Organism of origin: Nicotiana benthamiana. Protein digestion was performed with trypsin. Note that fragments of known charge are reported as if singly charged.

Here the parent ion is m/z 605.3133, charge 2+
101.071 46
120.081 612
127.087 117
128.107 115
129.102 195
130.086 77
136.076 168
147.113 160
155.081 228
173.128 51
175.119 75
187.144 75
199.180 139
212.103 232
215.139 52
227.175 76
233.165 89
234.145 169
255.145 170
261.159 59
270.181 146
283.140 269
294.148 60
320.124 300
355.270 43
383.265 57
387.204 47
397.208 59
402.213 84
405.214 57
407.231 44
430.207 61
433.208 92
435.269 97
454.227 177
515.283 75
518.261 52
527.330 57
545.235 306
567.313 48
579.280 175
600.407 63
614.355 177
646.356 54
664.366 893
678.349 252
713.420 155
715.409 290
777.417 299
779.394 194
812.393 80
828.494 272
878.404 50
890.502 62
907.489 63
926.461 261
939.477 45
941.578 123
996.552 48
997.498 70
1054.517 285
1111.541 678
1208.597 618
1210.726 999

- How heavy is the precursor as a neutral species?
  1208.612 Da; that is (m/z − 1.00728) times 2.

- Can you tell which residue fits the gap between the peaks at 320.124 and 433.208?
  The step is 113.084; leucine or isoleucine (L/I) has residue mass 113.084 and matches it.

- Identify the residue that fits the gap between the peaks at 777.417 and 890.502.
  They sit 113.085 apart, and that matches leucine or isoleucine (L/I) (residue mass 113.084).

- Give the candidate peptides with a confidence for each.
  GDFIVVGDLM(ox)K
Assignment confidence: 0.99
Competing matches: n/a

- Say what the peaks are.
  y1 at 147.113; y2 at 294.148; y3 at 407.231; y5 at 579.280; y6 at 678.349; y7 at 777.417; y8 at 890.502; b3 at 320.124; b4 at 433.208; y1-18 at 129.102; y1-17 at 130.086; y5-64 at 515.283; y6-64 at 614.355; y7-64 at 713.420; a4 at 405.214; imm(F) at 120.081